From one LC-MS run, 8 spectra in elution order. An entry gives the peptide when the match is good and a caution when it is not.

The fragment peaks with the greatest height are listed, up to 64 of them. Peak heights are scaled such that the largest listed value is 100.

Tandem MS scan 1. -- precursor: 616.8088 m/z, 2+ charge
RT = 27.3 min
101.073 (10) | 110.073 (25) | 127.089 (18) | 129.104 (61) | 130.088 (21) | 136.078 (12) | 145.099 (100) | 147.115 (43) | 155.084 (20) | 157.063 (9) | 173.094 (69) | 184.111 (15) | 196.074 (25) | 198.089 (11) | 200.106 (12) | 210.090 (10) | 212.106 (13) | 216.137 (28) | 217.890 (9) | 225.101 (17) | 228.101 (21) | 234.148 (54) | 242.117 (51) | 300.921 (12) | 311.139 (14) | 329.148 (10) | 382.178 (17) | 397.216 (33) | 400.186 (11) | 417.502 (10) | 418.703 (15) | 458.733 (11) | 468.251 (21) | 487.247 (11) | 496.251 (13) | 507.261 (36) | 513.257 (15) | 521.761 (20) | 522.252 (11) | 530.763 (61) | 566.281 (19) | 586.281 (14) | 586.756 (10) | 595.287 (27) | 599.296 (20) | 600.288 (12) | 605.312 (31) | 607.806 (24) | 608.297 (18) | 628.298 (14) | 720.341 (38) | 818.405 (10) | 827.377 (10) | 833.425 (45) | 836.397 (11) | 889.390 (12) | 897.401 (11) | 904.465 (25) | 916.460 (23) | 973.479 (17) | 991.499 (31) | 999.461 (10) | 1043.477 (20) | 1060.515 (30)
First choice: TASS(-h2o)AIDHAYSK
Probability correct: 0.50
Next best: TAS(-h2o)SAIDHAYSK (prob. 0.40)
Same sequence; the site is what is uncertain.
Source protein: Small ribosomal subunit protein bS20 (rpsT, A0AB35G214); Taxon: Leuconostoc gelidum
Matched peaks (first sequence): 110.073 [Imm-H]; 129.104 [y1-H2O]; 130.088 [y1-NH3]; 136.078 [Imm-Y]; 145.099 [a2]; 147.115 [y1]; 155.084 [b2-H2O]; 157.063 [SS(-h2o) internal]; 173.094 [b2]; 210.090 [ASS(-h2o)-H2O internal]; 216.137 [y2-H2O]; 228.101 [ASS(-h2o) internal]; 234.148 [y2]; 242.117 [b3-H2O]; 311.139 [b4-H2O]; 329.148 [b4]; 382.178 [b5-H2O]; 397.216 [y3]; 400.186 [b5]; 418.703 [b9²⁺]; 468.251 [y4]; 487.247 [y9²⁺]; 521.761 [y10-H2O²⁺]; 522.252 [y10-NH3²⁺]; 530.763 [y10²⁺]; 566.281 [y11²⁺]; 605.312 [y5]; 607.806 [prec-H2O²⁺]; 608.297 [prec-NH3²⁺]; 628.298 [b7]; 720.341 [y6]; 833.425 [y7]; 836.397 [b9]; 904.465 [y8]; 973.479 [y9]; 999.461 [b10]; 1043.477 [y10-NH3]; 1060.515 [y10]

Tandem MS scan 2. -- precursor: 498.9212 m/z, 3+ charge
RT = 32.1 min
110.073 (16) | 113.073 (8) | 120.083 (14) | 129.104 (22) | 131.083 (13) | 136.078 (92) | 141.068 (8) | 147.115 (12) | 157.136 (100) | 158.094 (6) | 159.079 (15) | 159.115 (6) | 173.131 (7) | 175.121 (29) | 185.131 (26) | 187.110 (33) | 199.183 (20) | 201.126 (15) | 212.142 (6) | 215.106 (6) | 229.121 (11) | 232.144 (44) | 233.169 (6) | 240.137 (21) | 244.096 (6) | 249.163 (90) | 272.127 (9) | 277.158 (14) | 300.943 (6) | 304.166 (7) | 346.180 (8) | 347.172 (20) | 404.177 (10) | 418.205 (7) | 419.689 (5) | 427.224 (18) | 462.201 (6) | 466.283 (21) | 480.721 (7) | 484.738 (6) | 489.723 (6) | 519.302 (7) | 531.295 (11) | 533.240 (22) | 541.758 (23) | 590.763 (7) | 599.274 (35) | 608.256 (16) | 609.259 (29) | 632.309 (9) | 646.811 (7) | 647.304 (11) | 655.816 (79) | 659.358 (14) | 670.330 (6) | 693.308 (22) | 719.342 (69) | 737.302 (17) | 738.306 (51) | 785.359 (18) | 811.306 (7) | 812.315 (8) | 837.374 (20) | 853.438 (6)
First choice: AILDNDH(cam)QINER
Probability correct: 0.90
Elemental formula: C61H99N21O23; Theoretical neutral mass: 1493.7223 Da; Mass error: +13.0 ppm; Explained intensity: 31%
Matched peaks: 110.073 [Imm-H]; 157.136 [a2]; 158.094 [y1-NH3]; 175.121 [y1]; 185.131 [b2]; 304.166 [y2]; 427.224 [y6²⁺]; 484.738 [y7²⁺]; 531.295 [y4]; 541.758 [y8²⁺]; 590.763 [y9-NH3²⁺]; 599.274 [y9²⁺]; 646.811 [y10-H2O²⁺]; 647.304 [y10-NH3²⁺]; 655.816 [y10²⁺]; 659.358 [y5]; 853.438 [y6]

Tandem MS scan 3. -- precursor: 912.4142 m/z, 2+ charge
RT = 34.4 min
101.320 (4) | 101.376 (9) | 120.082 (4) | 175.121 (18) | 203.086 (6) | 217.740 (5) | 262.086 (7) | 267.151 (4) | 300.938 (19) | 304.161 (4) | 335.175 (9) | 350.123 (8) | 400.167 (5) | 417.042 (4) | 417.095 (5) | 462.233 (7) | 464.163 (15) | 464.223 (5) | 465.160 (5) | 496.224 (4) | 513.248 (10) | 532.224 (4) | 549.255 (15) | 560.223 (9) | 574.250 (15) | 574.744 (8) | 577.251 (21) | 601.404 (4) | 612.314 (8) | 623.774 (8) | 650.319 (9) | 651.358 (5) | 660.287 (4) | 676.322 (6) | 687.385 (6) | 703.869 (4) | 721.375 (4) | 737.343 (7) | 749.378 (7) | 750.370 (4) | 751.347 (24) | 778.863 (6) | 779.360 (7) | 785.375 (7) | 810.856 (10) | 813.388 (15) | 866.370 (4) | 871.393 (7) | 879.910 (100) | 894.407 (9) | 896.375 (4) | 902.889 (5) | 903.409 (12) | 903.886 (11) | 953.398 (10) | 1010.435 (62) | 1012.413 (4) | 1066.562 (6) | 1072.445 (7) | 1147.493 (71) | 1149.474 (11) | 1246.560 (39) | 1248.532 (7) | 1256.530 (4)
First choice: AMM(ox)NIVHGSDSAMSAER isolated at M+1
Probability correct: 0.98
Elemental formula: C71H119N23O27S3; Theoretical neutral mass: 1821.7808 Da; Explained intensity: 71%
Matched peaks: 175.121 [y1]; 203.086 [b2]; 262.086 [M(ox)N internal]; 304.161 [y2]; 350.123 [b3]; 400.167 [b4-CH4SO]; 462.233 [y4]; 464.163 [b4]; 513.248 [b5-CH4SO]; 549.255 [a5]; 560.223 [b5-NH3]; 574.250 [y11²⁺]; 577.251 [b5]; 623.774 [y12²⁺]; 676.322 [b6]; 737.343 [y14²⁺]; 749.378 [b7-CH4SO]; 751.347 [y7]; 778.863 [y15-CH4SO²⁺]; 779.360 [y15-CH4SO²⁺ M+1]; 810.856 [y15²⁺]; 813.388 [b7]; 866.370 [y8]; 879.910 [prec-CH4SO²⁺]; 902.889 [prec-H2O²⁺]; 953.398 [y9]; 1010.435 [y10]; 1072.445 [b10]; 1147.493 [y11]; 1246.560 [y12]

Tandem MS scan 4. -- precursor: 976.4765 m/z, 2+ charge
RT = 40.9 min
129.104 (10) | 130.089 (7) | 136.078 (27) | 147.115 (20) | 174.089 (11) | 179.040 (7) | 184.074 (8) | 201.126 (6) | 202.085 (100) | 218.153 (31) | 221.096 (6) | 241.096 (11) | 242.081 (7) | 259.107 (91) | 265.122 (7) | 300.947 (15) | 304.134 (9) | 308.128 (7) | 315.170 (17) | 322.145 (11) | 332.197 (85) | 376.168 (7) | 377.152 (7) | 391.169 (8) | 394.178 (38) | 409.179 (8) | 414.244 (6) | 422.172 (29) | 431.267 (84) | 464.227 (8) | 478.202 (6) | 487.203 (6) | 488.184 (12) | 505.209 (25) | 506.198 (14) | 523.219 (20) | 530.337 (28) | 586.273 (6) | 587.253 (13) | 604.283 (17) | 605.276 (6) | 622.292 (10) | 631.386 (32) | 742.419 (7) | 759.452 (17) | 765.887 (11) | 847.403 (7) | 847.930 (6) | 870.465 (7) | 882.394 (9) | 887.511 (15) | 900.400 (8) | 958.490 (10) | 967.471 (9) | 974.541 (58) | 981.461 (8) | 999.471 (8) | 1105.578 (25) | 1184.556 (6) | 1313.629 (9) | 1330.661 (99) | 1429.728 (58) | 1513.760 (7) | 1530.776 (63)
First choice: NSGYTVD(-h2o)GAMSQQTVVNAK
Probability correct: 0.85
Elemental formula: C81H130N24O30S; Theoretical neutral mass: 1950.9105 Da; Mass error: +14.3 ppm; Explained intensity: 87%
Matched peaks: 129.104 [y1-H2O]; 130.089 [y1-NH3]; 136.078 [Imm-Y]; 147.115 [y1]; 174.089 [a2]; 184.074 [b2-H2O]; 201.126 [y2-NH3]; 202.085 [b2]; 218.153 [y2]; 221.096 [GY internal]; 241.096 [b3-H2O]; 242.081 [b3-NH3]; 259.107 [b3]; 265.122 [YT internal]; 304.134 [GYT-H2O internal]; 308.128 [SGY internal]; 315.170 [y3-NH3]; 322.145 [GYT internal]; 332.197 [y3]; 394.178 [a4]; 409.179 [SGYT internal]; 414.244 [y4-NH3]; 422.172 [b4]; 431.267 [y4]; 505.209 [b5-H2O]; 506.198 [b5-NH3]; 523.219 [b5]; 530.337 [y5]; 604.283 [b6-H2O]; 622.292 [b6]; 631.386 [y6]; 742.419 [y7-NH3]; 759.452 [y7]; 765.887 [y15²⁺]; 887.511 [y8]; 967.471 [prec-H2O²⁺]; 974.541 [y9]; 1105.578 [y10]; 1313.629 [y13-NH3]; 1330.661 [y13]; 1429.728 [y14]; 1513.760 [y15-NH3]; 1530.776 [y15]

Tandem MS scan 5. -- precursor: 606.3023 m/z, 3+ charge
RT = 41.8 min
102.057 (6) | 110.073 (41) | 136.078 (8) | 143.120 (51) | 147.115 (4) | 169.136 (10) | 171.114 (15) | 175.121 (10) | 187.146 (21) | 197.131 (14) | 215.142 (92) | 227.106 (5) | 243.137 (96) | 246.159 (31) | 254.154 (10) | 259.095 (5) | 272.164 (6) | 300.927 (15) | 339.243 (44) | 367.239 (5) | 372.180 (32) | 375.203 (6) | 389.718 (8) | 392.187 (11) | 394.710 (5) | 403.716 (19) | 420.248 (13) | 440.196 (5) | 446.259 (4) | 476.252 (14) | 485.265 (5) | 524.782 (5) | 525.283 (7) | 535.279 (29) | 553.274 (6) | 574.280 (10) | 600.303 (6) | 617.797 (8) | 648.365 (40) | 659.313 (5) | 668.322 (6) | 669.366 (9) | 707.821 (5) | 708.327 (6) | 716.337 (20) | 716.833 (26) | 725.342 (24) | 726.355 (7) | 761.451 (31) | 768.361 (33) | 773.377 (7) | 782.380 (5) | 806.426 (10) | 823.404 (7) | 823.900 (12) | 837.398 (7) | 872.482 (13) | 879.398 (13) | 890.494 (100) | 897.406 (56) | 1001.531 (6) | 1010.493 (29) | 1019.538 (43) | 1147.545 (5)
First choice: GITIN(-nh3)TSHIEYETEAR
Probability correct: 0.75
Matched peaks: 102.057 [Imm-E]; 110.073 [Imm-H]; 136.078 [Imm-Y]; 143.120 [a2]; 171.114 [b2]; 175.121 [y1]; 246.159 [y2]; 254.154 [b3-H2O]; 272.164 [b3]; 367.239 [b4-H2O]; 375.203 [y3]; 476.252 [y4]; 574.280 [y9²⁺]; 600.303 [prec-H2O³⁺]; 617.797 [y10²⁺]; 659.313 [y11-H2O²⁺]; 668.322 [y11²⁺]; 707.821 [y12-H2O²⁺]; 708.327 [y12-H2O²⁺ M+1]; 716.833 [y12²⁺]; 768.361 [y6]; 773.377 [y13²⁺]; 823.900 [y14²⁺]; 879.398 [y7-H2O]; 897.406 [y7]; 1010.493 [y8]; 1147.545 [y9]

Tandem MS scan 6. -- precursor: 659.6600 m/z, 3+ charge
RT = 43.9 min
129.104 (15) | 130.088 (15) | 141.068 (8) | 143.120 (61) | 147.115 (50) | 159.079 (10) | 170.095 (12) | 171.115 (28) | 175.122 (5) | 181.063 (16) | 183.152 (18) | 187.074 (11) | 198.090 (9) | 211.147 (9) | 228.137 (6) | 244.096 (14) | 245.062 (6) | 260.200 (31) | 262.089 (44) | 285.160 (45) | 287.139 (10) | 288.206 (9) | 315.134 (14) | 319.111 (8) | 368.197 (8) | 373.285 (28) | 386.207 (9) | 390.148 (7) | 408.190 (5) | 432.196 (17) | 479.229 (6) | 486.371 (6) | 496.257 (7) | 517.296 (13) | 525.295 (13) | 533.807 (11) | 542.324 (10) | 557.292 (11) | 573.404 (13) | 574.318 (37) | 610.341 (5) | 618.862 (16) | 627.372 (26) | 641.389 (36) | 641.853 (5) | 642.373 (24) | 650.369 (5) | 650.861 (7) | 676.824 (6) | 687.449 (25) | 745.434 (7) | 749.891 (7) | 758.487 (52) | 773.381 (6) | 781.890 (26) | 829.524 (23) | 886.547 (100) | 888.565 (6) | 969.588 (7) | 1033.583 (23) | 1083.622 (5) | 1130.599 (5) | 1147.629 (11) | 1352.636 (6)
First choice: GEGAVPITNDTELM(ox)THFK isolated at M+1
Probability correct: 0.75
Matched peaks: 129.104 [y1-H2O]; 130.088 [y1-NH3]; 147.115 [y1]; 159.079 [a2]; 187.074 [b2]; 244.096 [b3]; 287.139 [a4]; 315.134 [b4]; 676.824 [y11²⁺]; 749.891 [y13-CH4SO²⁺]; 773.381 [y13-NH3²⁺]; 781.890 [y13²⁺]; 1352.636 [y11]

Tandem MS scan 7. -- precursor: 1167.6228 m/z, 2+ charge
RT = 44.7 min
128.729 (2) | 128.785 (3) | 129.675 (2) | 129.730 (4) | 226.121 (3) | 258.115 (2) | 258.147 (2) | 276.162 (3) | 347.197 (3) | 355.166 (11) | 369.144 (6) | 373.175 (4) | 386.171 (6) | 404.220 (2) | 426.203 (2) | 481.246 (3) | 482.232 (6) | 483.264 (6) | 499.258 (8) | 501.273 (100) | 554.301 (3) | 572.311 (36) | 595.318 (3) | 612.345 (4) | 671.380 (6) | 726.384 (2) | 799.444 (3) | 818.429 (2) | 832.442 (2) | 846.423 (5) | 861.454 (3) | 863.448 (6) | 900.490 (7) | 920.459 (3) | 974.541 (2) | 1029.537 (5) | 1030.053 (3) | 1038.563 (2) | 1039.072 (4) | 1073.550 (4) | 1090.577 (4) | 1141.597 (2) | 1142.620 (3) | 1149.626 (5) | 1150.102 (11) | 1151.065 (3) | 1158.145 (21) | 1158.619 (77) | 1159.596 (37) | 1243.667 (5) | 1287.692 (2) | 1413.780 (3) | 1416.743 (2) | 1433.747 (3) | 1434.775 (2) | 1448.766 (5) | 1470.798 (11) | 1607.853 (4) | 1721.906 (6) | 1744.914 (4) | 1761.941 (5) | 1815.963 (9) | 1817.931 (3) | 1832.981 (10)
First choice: QEQLINHGGITLETQVAPGAEK isolated at M+1
Probability correct: 0.99
Elemental formula: C100H165N29O35; Theoretical neutral mass: 2332.2023 Da; Explained intensity: 79%
Matched peaks: 226.121 [APG internal]; 258.115 [b2]; 258.147 [y2-H2O]; 276.162 [y2]; 347.197 [y3]; 355.166 [PGAE internal]; 369.144 [b3-NH3]; 386.171 [b3]; 404.220 [y4]; 481.246 [b4-H2O]; 482.232 [b4-NH3]; 483.264 [y5-H2O]; 499.258 [b4]; 501.273 [y5]; 554.301 [y6-H2O]; 572.311 [y6]; 595.318 [b5-NH3]; 612.345 [b5]; 671.380 [y7]; 726.384 [b6]; 799.444 [y8]; 846.423 [b7-NH3]; 861.454 [y17²⁺]; 863.448 [b7]; 900.490 [y9]; 920.459 [b8]; 974.541 [y19²⁺]; 1029.537 [y10]; 1030.053 [y20-NH3²⁺]; 1038.563 [y20²⁺]; 1039.072 [y20²⁺ M+1]; 1073.550 [b10-NH3]; 1090.577 [b10]; 1142.620 [y11]; 1158.619 [prec-NH3²⁺]; 1243.667 [y12]; 1287.692 [b12-NH3]; 1413.780 [y14]; 1416.743 [b13-NH3]; 1433.747 [b13]; 1470.798 [y15]; 1607.853 [y16]; 1721.906 [y17]; 1744.914 [b16-NH3]; 1761.941 [b16]; 1815.963 [b17-NH3]; 1832.981 [b17]

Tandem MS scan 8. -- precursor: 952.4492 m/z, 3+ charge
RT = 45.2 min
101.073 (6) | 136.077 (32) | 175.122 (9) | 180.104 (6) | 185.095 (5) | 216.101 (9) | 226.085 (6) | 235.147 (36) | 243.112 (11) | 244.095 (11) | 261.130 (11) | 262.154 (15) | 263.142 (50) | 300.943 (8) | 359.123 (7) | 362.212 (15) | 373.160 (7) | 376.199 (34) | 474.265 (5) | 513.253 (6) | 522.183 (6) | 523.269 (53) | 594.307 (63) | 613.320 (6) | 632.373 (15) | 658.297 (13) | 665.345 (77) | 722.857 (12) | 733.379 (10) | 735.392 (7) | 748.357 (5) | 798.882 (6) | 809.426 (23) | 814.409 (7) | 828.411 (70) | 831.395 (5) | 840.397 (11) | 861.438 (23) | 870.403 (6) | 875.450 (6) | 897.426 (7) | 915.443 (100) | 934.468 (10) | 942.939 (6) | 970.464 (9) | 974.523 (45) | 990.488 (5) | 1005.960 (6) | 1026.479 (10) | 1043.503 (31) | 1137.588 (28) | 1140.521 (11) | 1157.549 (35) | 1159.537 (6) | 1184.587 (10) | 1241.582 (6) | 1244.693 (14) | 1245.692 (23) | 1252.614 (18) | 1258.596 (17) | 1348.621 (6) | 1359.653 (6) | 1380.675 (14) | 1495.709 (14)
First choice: VYVYAHQIYDQDTTNQSYAAFNSR isolated at M+1
Probability correct: 0.99
Elemental formula: C127H180N34O42; Theoretical neutral mass: 2853.2994 Da; Explained intensity: 79%
Matched peaks: 101.073 [Imm-Q]; 136.077 [Imm-Y]; 175.122 [y1]; 216.101 [TN internal]; 235.147 [a2]; 243.112 [NQ internal]; 244.095 [DQ internal]; 262.154 [y2]; 263.142 [b2]; 359.123 [DQD internal]; 362.212 [b3]; 376.199 [y3]; 513.253 [y9-H2O²⁺]; 523.269 [y4]; 594.307 [y5]; 665.345 [y6]; 733.379 [b6]; 748.357 [b12²⁺]; 798.882 [b13²⁺]; 828.411 [y7]; 840.397 [b14-H2O²⁺]; 861.438 [b7]; 897.426 [y8-H2O]; 915.443 [y8]; 970.464 [b16²⁺]; 974.523 [b8]; 1026.479 [y9-NH3]; 1043.503 [y9]; 1137.588 [b9]; 1140.521 [y10-NH3]; 1157.549 [y10]; 1241.582 [y11-NH3]; 1252.614 [b10]; 1258.596 [y11]; 1359.653 [y12]; 1380.675 [b11]; 1495.709 [b12]

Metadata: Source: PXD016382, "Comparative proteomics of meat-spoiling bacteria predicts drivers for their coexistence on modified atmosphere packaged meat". Recorded for this sample: material: bacterial cells; medium: meat simulation medium; time: exponential growth phase. Digest: trypsin. These are HCD spectra acquired on Q Exactive HF-X.